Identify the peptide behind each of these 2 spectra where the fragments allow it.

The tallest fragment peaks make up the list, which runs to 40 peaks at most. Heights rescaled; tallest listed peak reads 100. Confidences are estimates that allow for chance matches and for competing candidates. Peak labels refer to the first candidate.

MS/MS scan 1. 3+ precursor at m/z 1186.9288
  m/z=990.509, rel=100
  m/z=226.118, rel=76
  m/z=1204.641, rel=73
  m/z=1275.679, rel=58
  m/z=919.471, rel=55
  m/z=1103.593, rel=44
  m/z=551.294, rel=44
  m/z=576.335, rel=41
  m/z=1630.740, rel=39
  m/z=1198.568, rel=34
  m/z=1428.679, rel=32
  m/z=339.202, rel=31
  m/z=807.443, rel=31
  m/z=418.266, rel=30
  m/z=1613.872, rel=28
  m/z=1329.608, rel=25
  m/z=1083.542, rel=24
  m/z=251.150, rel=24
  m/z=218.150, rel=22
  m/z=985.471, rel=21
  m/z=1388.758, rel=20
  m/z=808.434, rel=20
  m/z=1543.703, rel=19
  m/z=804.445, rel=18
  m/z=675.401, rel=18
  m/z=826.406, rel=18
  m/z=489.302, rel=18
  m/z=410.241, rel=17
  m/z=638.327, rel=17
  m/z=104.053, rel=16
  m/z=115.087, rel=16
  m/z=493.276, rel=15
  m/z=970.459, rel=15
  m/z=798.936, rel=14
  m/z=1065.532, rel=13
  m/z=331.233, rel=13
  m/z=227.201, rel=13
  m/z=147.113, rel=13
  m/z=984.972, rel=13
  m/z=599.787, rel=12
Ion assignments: y1 147.113 | b2 251.150 | b5 551.294 | b6 638.327 | b8 826.406 | b10 970.459 | b11 1083.542 | b12 1198.568 | b12^2 599.787 | b13 1329.608 | b14 1428.679 | b15 1543.703 | b16 1630.740 | b19^2 984.972 | b11-H2O 1065.532 | internal PQL 339.202 | internal PQLA 410.241 | imm(M) 104.053 | b19^2 iso1 985.471
Call: HLSNVSSTGSIDMVDSPQLATLADEVSASLAKQGK as its M+2 isotope
Match probability: 80%
Runners-up: HLSNVSSTGSIDMVDSPQLATLADEVSASLAKQ(+0.98)GK as its M+1 isotope (5%)
Measured neutral mass: 3557.765 Da (M+2 peak)

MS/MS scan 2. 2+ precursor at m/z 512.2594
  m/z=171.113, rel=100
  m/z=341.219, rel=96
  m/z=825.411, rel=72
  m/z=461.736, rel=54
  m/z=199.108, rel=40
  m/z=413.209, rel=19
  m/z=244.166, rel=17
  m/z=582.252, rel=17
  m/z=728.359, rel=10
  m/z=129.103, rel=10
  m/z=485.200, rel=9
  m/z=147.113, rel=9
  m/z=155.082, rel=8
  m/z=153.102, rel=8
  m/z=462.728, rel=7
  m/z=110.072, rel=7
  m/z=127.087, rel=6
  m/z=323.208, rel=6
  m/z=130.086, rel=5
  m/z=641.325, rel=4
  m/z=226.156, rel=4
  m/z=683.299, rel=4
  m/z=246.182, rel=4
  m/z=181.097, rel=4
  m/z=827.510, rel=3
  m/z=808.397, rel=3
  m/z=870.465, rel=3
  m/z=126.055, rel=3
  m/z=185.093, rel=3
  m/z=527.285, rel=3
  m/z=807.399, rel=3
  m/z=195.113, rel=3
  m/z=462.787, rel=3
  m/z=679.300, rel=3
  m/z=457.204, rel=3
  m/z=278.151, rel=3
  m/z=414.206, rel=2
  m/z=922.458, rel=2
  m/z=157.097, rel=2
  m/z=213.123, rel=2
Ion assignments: y1 147.113 | y2 244.166 | y3 341.219 | y4 527.285 | y7 728.359 | y8 825.411 | y8^2 413.209 | y9 922.458 | y9^2 461.736 | b2 199.108 | b7 683.299 | y1-H2O 129.103 | y1-NH3 130.086 | y2-H2O 226.156 | y3-H2O 323.208 | y8-H2O 807.399 | b2-H2O 181.097 | b3-H2O 278.151 | a2 171.113 | internal PG-CO 127.087 | internal PG 155.082 | internal PP 195.113 | internal PGSGE(+57.02) 485.200 | internal PPGSGE(+57.02) 582.252
Call: TPPGSGE(+57.02)PPK
Match probability: 70%
Runners-up: none close
Measured neutral mass: 1022.504 Da

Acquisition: Peptides were produced with trypsin as the protease. Analysis was carried out on Q Exactive.